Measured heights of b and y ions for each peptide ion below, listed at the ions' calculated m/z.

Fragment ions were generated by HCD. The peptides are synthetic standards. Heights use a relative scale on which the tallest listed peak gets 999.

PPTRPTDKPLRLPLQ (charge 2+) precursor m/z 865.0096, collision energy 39
147.076 ... 280 <y1+>
195.113 ... 60 <b2+>
260.160 ... 120 <y2+>
357.213 ... 190 <y3+>
452.262 ... 270 <b4+>
470.297 ... 40 <y4+>
630.365 ... 260 <b11++>
650.362 ... 50 <b6+>
686.907 ... 60 <b12++>
765.389 ... 859 <b7+>
816.483 ... 120 <y14++>
836.535 ... 340 <y7+>
893.484 ... 90 <b8+>
964.630 ... 999 <y8+>
1079.657 ... 50 <y9+>
1103.621 ... 50 <b10+>
1259.722 ... 40 <b11+>
1277.758 ... 460 <y11+>

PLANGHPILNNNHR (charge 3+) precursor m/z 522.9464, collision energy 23
175.119 ... 20 <y1+>
211.144 ... 160 <b2+>
282.181 ... 40 <b3+>
295.656 ... 30 <b6++>
327.657 ... 20 <y5++>
344.182 ... 30 <b7++>
384.199 ... 20 <y6++>
400.724 ... 90 <b8++>
457.266 ... 100 <b9++>
489.267 ... 380 <y8++>
514.288 ... 90 <b10++>
540.264 ... 30 <y4+>
586.308 ... 30 <y10++>
590.305 ... 140 <b6+>
643.329 ... 110 <y11++>
654.307 ... 70 <y5+>
678.848 ... 999 <y12++>
696.860 ... 90 <b13++>
735.390 ... 350 <y13++>
767.391 ... 120 <y6+>
800.441 ... 20 <b8+>
977.528 ... 80 <y8+>

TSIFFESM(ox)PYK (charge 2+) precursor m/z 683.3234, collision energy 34
147.113 ... 140 <y1+>
189.087 ... 410 <b2+>
302.171 ... 170 <b3+>
310.176 ... 110 <y2+>
407.229 ... 999 <y3+>
449.239 ... 40 <b4+>
554.264 ... 100 <y4+>
641.296 ... 300 <y5+>
770.339 ... 360 <y6+>
917.407 ... 709 <y7+>
1064.476 ... 589 <y8+>
1177.560 ... 70 <y9+>
1264.592 ... 20 <y10+>

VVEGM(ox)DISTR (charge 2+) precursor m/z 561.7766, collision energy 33
175.119 ... 90 <y1+>
199.144 ... 450 <b2+>
276.167 ... 60 <y2+>
328.187 ... 40 <b3+>
363.199 ... 390 <y3+>
369.676 ... 20 <y6++>
398.187 ... 20 <y7++>
476.283 ... 260 <y4+>
512.242 ... 50 <y9++>
591.310 ... 230 <y5+>
738.345 ... 70 <y6+>
795.367 ... 500 <y7+>
924.409 ... 999 <y8+>
1023.478 ... 110 <y9+>

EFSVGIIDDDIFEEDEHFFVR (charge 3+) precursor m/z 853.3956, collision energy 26
175.119 ... 250 <y1+>
274.187 ... 60 <y2+>
277.118 ... 220 <b2+>
364.150 ... 180 <b3+>
421.256 ... 140 <y3+>
568.324 ... 80 <y4+>
677.807 ... 60 <y10++>
705.383 ... 80 <y5+>
734.349 ... 50 <y11++>
834.426 ... 60 <y6+>
849.376 ... 190 <y13++>
906.889 ... 350 <y14++>
949.453 ... 60 <y7+>
963.431 ... 999 <y15++>
1019.973 ... 250 <y16++>
1048.484 ... 899 <y17++>
1078.495 ... 140 <y8+>
1098.018 ... 80 <y18++>
1141.534 ... 250 <y19++>
1143.000 ... 70 <b19++>
1207.538 ... 210 <y9+>
1354.606 ... 400 <y10+>

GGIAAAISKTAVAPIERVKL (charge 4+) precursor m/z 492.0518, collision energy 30
132.102 ... 240 <y1+>
228.134 ... 140 <b3+>
258.187 ... 10 <y4++>
260.197 ... 80 <y2+>
299.171 ... 160 <b4+>
359.265 ... 10 <y3+>
370.208 ... 140 <b5+>
427.777 ... 999 <y7++>
435.756 ... 50 <b10++>
441.246 ... 30 <b6+>
463.295 ... 230 <y8++>
471.293 ... 110 <y13+++>
508.987 ... 80 <y14+++>
512.829 ... 40 <y9++>
515.366 ... 40 <y4+>
532.666 ... 150 <y15+++>
536.314 ... 20 <b17+++>
548.348 ... 20 <y10++>
554.330 ... 50 <b7+>
556.345 ... 370 <y16+++>
569.337 ... 20 <b18+++>
598.872 ... 80 <y11++>
644.409 ... 180 <y5+>
662.919 ... 50 <y12++>
706.435 ... 200 <y13++>
757.493 ... 150 <y6+>
762.977 ... 130 <y14++>
798.496 ... 200 <y15++>
834.014 ... 250 <y16++>
853.502 ... 30 <b18++>
854.546 ... 799 <y7+>
870.504 ... 80 <b10+>
925.583 ... 200 <y8+>
941.541 ... 20 <b11+>
1024.651 ... 40 <y9+>
1040.610 ... 40 <b12+>
1095.688 ... 40 <y10+>
1196.736 ... 60 <y11+>

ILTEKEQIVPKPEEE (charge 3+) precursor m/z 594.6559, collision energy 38
148.060 ... 140 <y1+>
227.175 ... 200 <b2+>
277.103 ... 90 <y2+>
328.223 ... 20 <b3+>
364.677 ... 50 <y6++>
406.146 ... 30 <y3+>
457.266 ... 20 <b4+>
503.198 ... 999 <y4+>
585.361 ... 10 <b5+>
631.293 ... 90 <y5+>
663.351 ... 40 <y11++>
714.403 ... 30 <b6+>
728.346 ... 440 <y6+>
778.396 ... 20 <y13++>
827.415 ... 110 <y7+>
842.462 ... 110 <b7+>
940.499 ... 20 <y8+>
955.546 ... 30 <b8+>
1068.557 ... 10 <y9+>
1197.600 ... 30 <y10+>

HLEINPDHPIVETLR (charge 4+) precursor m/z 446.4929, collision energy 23
175.119 ... 60 <y1+>
251.150 ... 210 <b2+>
309.184 ... 40 <y5++>
380.193 ... 440 <b3+>
389.251 ... 180 <y3+>
392.884 ... 260 <y10+++>
414.253 ... 50 <y7++>
482.782 ... 150 <y8++>
493.277 ... 380 <b4+>
518.293 ... 210 <y4+>
540.296 ... 80 <y9++>
583.801 ... 170 <b10++>
588.822 ... 999 <y10++>
607.320 ... 120 <b5+>
617.362 ... 90 <y5+>
633.336 ... 120 <b11++>
645.844 ... 80 <y11++>
827.499 ... 220 <y7+>

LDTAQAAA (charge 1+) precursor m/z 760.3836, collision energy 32
161.092 ... 220 <y2+>
229.118 ... 559 <b2+>
330.166 ... 999 <b3+>
360.188 ... 210 <y4+>
401.203 ... 729 <b4+>
529.262 ... 340 <b5+>
600.299 ... 529 <b6+>
671.336 ... 180 <b7+>

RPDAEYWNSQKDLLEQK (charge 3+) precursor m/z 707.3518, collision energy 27
147.113 ... 400 <y1+>
254.161 ... 220 <b2+>
259.153 ... 40 <y4++>
275.171 ... 589 <y2+>
366.669 ... 20 <b6++>
369.188 ... 330 <b3+>
404.214 ... 200 <y3+>
437.256 ... 120 <y7++>
440.225 ... 60 <b4+>
459.709 ... 120 <b7++>
501.285 ... 60 <y8++>
516.730 ... 140 <b8++>
517.298 ... 170 <y4+>
544.801 ... 260 <y9++>
560.246 ... 170 <b9++>
569.268 ... 440 <b5+>
601.822 ... 170 <y10++>
624.276 ... 40 <b10++>
630.382 ... 300 <y5+>
688.323 ... 120 <b11++>
694.862 ... 100 <y11++>
732.331 ... 999 <b6+>
745.409 ... 509 <y6+>
745.837 ... 649 <b12++>
776.394 ... 100 <y12++>
802.379 ... 390 <b13++>
858.921 ... 290 <b14++>
873.504 ... 340 <y7+>
876.434 ... 210 <y14++>
918.410 ... 480 <b7+>
923.442 ... 519 <b15++>
933.947 ... 100 <y15++>
982.473 ... 80 <y16++>
987.471 ... 180 <b16++>
1001.563 ... 110 <y8+>
1032.453 ... 300 <b8+>
1088.595 ... 180 <y9+>
1119.485 ... 150 <b9+>
1202.638 ... 130 <y10+>
1247.544 ... 250 <b10+>
1375.639 ... 20 <b11+>
1388.717 ... 20 <y11+>

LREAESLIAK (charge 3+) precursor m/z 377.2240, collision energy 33
147.113 ... 629 <y1+>
166.121 ... 10 <y3++>
200.121 ... 50 <b3++>
218.150 ... 999 <y2+>
222.663 ... 20 <y4++>
235.640 ... 20 <b4++>
270.192 ... 210 <b2+>
300.161 ... 20 <b5++>
331.234 ... 559 <y3+>
343.677 ... 20 <b6++>
399.235 ... 480 <b3+>
444.318 ... 150 <y4+>
470.272 ... 599 <b4+>
508.790 ... 20 <y9++>
531.350 ... 250 <y5+>
599.315 ... 450 <b5+>
660.393 ... 20 <y6+>
686.347 ... 370 <b6+>
799.431 ... 70 <b7+>

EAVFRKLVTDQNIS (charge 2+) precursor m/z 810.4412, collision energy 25
201.087 ... 100 <b2+>
219.134 ... 30 <y2+>
300.155 ... 70 <b3+>
333.177 ... 30 <y3+>
461.235 ... 120 <y4+>
576.262 ... 10 <y5+>
580.327 ... 100 <b10++>
603.325 ... 50 <b5+>
644.356 ... 110 <b11++>
660.867 ... 30 <y11++>
677.310 ... 80 <y6+>
701.378 ... 679 <b12++>
710.401 ... 40 <y12++>
731.420 ... 80 <b6+>
745.920 ... 40 <y13++>
757.920 ... 999 <b13++>
776.378 ... 50 <y7+>
844.504 ... 170 <b7+>
889.463 ... 20 <y8+>
943.572 ... 310 <b8+>
1017.557 ... 10 <y9+>
1044.620 ... 80 <b9+>
1159.647 ... 230 <b10+>
1287.706 ... 50 <b11+>
1320.727 ... 20 <y11+>
1401.749 ... 20 <b12+>

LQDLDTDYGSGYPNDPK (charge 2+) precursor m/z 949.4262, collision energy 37
147.113 ... 120 <y1+>
242.150 ... 340 <b2+>
244.166 ... 999 <y2+>
357.177 ... 569 <b3+>
359.193 ... 90 <y3+>
473.235 ... 40 <y4+>
570.288 ... 829 <y5+>
733.352 ... 60 <y6+>
790.373 ... 60 <y7+>
877.405 ... 60 <y8+>
934.427 ... 160 <y9+>
1097.490 ... 60 <y10+>
1212.517 ... 40 <y11+>
1428.591 ... 30 <y13+>